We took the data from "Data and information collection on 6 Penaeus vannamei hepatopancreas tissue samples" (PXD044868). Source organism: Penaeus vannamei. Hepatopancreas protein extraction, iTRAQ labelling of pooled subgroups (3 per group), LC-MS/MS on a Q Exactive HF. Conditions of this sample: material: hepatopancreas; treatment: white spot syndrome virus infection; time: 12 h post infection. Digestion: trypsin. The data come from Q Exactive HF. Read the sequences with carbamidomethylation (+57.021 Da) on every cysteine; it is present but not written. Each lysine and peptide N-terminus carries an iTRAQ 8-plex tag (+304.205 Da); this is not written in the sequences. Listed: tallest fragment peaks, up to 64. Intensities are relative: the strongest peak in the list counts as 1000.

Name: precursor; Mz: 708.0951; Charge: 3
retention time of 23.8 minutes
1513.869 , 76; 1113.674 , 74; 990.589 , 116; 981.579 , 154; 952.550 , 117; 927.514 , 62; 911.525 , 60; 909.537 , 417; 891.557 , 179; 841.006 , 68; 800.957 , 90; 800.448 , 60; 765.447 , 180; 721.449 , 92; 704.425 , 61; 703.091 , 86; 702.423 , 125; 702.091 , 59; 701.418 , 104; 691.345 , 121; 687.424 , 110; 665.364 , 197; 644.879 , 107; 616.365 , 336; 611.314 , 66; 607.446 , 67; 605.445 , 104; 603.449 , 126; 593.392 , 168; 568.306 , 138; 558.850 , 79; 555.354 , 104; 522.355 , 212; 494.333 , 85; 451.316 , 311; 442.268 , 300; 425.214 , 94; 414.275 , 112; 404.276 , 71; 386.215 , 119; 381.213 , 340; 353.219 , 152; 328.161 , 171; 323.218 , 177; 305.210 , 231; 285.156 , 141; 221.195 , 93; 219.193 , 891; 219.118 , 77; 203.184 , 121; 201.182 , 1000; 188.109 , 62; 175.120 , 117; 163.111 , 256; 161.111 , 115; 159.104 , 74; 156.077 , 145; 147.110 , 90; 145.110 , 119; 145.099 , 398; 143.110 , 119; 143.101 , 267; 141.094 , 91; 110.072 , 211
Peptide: HLKEDGIQAAK
Confidence: 99%
Modifications: only the fixed ones | Calculated mass: 2121.2674 Da | Mass error: -1.9 ppm | Matched intensity: 30% | Source protein: Gnao (A0A6J3U777) | Taxon: Penaeus vannamei | Measured neutral mass: 2121.263 Da | Residues whose order the peaks leave open: none
Fragment assignments: 110.072 (H immonium), 305.210 (cleaved tag), 414.275 (a1), 442.268 (b1), 451.316 (y1), 494.333 (b3++), 522.355 (y2), 555.354 (b2), 558.850 (b4++), 593.392 (y3), 616.365 (b5++), 644.879 (b6++), 701.418 (b7++), 702.091 (prec-H2O+++), 702.423 (prec-NH3+++), 704.425 (y4-NH3), 721.449 (y4), 765.447 (b8++), 800.957 (b9++), 841.006 (y10++), 891.557 (y6)